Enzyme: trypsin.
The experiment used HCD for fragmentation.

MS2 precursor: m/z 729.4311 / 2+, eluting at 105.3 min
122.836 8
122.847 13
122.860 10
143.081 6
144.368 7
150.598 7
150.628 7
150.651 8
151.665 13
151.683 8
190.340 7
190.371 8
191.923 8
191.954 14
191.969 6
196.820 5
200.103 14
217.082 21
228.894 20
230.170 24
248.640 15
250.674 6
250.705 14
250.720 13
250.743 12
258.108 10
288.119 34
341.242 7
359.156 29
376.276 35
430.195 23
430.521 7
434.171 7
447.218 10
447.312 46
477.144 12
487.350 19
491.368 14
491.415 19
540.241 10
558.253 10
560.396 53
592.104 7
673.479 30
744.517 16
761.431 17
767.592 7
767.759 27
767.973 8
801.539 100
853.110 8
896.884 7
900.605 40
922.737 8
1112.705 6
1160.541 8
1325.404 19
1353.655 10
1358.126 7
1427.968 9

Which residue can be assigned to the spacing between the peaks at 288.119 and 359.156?
The spacing of 71.037 matches alanine (A), whose residue mass is 71.037.

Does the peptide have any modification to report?
Yes, as follows: a TMT 6/10/11-plex tag on K13.

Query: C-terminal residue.
K (lysine).

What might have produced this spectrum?
TDAAAQVGALIAK[+229.1629]
Confidence in the match: firm, 99%

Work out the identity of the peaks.
y6 801.539, y3 560.396, y2 447.312, y7 900.605, y1 376.276, b3 288.119, y4 673.479, b4 359.156, cleaved tag 230.170, b5 430.195, b2 217.082, y5 744.517, AQ internal 200.103, DAA internal 258.108, b6 558.253, b6-H2O 540.241, AA internal 143.081

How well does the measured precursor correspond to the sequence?
The calculated value is m/z 729.4299, and the resulting error is +1.7 ppm.

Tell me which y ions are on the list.
y1, y2, y3, y4, y5, y6 and y7.